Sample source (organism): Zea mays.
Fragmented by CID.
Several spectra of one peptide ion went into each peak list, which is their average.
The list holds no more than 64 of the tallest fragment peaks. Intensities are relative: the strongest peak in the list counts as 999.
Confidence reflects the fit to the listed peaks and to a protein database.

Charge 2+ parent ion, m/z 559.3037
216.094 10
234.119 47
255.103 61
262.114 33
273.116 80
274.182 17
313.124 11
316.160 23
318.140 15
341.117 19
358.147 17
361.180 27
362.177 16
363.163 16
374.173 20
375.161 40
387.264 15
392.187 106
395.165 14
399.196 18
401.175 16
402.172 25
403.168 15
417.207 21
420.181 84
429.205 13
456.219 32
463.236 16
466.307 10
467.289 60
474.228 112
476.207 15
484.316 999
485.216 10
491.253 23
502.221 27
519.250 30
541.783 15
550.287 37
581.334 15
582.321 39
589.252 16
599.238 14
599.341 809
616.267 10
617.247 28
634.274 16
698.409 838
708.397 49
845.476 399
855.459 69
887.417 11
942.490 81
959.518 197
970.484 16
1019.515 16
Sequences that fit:
1. GTNFVDPLVR	firm, 99%
Matched intensity: 87%; Cleavages seen: 7 of 9; Order taken from the database: G1-T2, V9-R10
Peak assignments: 216.094 internal-TN | 234.119 internal-NF-CO | 255.103 b3-H2O | 262.114 internal-NF | 273.116 b3 | 274.182 y2 | 361.180 internal-NFV | 363.163 internal-TNF | 387.264 y3 | 392.187 a4 | 402.172 b4-H2O | 403.168 b4-H2O+i | 420.181 b4 | 466.307 y4-H2O | 467.289 y4-NH3 | 476.207 internal-NFVD | 484.316 y4 | 491.253 a5 | 502.221 b5-NH3 | 519.250 b5 | 550.287 prec-H2O(2+) | 581.334 y5-H2O | 582.321 y5-NH3 | 599.341 y5 | 616.267 b6-H2O | 617.247 b6-NH3 | 634.274 b6 | 698.409 y6 | 845.476 y7 | 942.490 y8-NH3 | 959.518 y8